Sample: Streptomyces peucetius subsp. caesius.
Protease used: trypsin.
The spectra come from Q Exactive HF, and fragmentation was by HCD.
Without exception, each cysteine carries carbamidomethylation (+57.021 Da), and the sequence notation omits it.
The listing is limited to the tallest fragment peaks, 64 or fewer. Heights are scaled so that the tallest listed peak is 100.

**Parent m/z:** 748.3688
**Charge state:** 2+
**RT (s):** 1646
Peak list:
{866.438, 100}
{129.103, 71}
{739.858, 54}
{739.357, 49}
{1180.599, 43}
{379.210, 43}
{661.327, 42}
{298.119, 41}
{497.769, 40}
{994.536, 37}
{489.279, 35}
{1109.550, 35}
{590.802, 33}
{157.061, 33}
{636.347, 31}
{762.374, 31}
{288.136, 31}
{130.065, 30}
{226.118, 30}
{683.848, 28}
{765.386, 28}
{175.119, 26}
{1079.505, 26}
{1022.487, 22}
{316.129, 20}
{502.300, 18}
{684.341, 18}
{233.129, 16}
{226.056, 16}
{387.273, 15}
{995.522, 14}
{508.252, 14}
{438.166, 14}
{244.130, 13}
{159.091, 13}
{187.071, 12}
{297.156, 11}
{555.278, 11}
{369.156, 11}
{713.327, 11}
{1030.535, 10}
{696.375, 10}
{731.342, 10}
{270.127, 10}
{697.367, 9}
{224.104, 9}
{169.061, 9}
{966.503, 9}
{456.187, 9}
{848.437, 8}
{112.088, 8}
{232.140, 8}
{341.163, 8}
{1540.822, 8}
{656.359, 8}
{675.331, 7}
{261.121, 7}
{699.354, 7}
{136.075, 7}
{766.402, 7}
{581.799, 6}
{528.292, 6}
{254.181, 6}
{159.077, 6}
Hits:
- EWADKTEKEFGR (prob. 0.90)
Chemical formula: C66H98N18O22
Theoretical neutral mass: 1494.7103 Da
Intensity explained: 57%
Measured neutral mass: 1494.723 Da
Assignments: 866.438 y7 | 739.858 precursor-NH3++ | 739.357 precursor-H2O++ | 1180.599 y10 | 379.210 y3 | 298.119 b2-H2O | 497.769 y8++ | 994.536 y8 | 1109.550 y9 | 590.802 y10++ | 636.347 y5 | 288.136 a2 | 683.848 y11++ | 765.386 y6 | 175.119 y1 | 316.129 b2 | 508.252 y4 | 244.130 int. DK | 159.091 immonium W | 187.071 int. AD | 555.278 y9++ | 369.156 b3-H2O | 713.327 b6-H2O | 731.342 b6 | 848.437 y7-H2O | 112.088 immonium R-NH3 | 232.140 y2 | 675.331 y11-NH3++ | 581.799 y10-H2O++ | 159.077 int. AD-CO